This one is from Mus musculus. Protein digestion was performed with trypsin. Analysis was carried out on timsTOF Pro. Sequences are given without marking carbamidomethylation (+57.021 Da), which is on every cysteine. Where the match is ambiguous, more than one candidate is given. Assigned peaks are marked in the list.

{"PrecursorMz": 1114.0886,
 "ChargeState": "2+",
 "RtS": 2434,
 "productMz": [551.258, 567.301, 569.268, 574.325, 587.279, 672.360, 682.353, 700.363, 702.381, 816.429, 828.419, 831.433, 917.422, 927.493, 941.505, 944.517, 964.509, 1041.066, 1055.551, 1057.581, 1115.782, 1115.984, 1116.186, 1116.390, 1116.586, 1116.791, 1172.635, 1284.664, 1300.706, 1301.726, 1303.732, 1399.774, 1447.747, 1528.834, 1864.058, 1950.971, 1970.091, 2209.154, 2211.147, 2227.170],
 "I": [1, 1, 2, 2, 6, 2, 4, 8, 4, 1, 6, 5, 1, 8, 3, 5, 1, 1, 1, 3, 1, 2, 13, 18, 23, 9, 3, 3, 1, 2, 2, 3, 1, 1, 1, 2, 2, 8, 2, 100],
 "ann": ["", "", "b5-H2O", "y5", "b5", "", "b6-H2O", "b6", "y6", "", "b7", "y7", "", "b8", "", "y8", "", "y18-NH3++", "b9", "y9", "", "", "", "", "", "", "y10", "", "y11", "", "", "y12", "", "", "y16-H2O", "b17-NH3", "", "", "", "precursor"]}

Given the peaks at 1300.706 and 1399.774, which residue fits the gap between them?
The residue mass of valine (V) is 99.068, which matches the gap of 99.068.

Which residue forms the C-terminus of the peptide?
Lysine (K).

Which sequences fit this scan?
1. EESLQIQVQDILEQNEALK, probability 99%